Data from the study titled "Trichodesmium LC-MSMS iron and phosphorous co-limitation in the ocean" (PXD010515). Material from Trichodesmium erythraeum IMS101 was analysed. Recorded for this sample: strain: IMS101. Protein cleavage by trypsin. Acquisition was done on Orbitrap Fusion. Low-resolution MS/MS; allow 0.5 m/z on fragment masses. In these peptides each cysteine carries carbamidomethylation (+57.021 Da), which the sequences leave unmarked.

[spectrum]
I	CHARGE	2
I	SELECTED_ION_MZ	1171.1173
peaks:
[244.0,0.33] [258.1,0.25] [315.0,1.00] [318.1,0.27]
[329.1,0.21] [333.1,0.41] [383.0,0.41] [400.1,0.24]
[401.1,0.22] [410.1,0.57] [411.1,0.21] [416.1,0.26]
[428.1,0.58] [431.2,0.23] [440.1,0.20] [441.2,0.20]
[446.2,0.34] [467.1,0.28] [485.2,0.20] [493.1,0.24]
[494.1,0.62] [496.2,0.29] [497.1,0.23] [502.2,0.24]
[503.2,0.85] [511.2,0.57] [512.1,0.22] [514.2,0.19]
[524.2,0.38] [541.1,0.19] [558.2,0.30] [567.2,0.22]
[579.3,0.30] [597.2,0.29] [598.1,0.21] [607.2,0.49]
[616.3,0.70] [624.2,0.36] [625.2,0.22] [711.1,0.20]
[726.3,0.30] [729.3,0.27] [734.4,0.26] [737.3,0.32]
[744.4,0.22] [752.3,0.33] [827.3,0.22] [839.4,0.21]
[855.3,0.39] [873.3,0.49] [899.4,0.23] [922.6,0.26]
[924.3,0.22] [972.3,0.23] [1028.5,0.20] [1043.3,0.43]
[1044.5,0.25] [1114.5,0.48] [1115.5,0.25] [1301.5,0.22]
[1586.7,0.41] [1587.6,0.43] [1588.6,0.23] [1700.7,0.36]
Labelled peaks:
333.1 → y3 +GEK
446.2 → y4 +L
503.2 → y5 +G
616.3 → y6 +L
744.4 → y7 +Q
873.3 → y8 +E
972.3 → y9 +V
1043.3 → y10 +A
1114.5 → y11 +A
607.2 → y12++ +V
1586.7 → y17
244.0 → b2 +QD
315.0 → b3 +A
428.1 → b4 +I
258.1 → y2-H2O
485.2 → y5-H2O
726.3 → y7-H2O
410.1 → b4-H2O
511.2 → b5-H2O
624.2 → b6-H2O
737.3 → b7-H2O
400.1 → a4
1044.5 → y10 isotope
1115.5 → y11 isotope
1587.6 → y17 isotope
Putative peptide: QDAITIIGGGDSVAAVEQLGLGEK
P(correct): 0.99
Mods: none
Elemental formula: C100H169N27O37
Monoisotopic mass: 2340.2173 Da
Share of listed intensity explained: 51%
Bond coverage: 14 of 23
Species: Trichodesmium erythraeum
Precursor neutral mass: 2340.220 Da
Order not fixed by the main ion series: Q1-D2, T5-I7, G8-S12, G22-K24